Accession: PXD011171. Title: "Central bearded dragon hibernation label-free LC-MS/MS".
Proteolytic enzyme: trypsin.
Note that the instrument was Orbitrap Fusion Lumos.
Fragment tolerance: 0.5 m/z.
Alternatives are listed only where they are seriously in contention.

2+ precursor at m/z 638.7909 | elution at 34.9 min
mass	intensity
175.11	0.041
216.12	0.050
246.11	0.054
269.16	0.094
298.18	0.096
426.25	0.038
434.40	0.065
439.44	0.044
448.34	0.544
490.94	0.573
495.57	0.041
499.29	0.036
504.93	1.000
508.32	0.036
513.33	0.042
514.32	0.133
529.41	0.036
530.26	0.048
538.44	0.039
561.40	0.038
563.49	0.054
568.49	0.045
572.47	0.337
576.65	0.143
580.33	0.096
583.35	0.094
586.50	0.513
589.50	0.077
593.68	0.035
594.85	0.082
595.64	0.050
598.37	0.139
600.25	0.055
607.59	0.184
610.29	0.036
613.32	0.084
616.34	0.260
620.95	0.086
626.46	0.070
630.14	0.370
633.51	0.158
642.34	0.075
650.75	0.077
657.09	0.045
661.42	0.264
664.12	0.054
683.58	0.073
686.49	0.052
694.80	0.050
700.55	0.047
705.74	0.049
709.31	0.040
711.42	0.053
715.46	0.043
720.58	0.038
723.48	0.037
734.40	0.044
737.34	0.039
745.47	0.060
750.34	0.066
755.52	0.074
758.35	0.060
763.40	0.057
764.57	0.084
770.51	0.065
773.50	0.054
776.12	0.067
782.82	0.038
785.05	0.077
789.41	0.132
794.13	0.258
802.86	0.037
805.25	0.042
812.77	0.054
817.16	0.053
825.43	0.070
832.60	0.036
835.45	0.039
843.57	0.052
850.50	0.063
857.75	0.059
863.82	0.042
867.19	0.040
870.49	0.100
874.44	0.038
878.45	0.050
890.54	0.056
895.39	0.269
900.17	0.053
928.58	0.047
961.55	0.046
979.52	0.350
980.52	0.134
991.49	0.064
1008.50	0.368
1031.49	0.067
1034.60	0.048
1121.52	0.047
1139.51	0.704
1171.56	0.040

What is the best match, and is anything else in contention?
HC(cam)ERPTNIYS (confidence 99%)

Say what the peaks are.
m/z 269.16: y2
m/z 850.50: y7
m/z 979.52: y8
m/z 1139.51: y9
m/z 298.18: b2
m/z 583.35: b4
m/z 895.39: b7
m/z 448.34: b7++
m/z 1008.50: b8
m/z 504.93: b8++
m/z 1171.56: b9
m/z 586.50: b9++
m/z 580.33: y5-NH3
m/z 961.55: y8-H2O
m/z 1121.52: y9-H2O
m/z 763.40: b6-H2O
m/z 878.45: b7-NH3
m/z 991.49: b8-NH3
m/z 630.14: precursor-H2O++
m/z 980.52: y8 isotope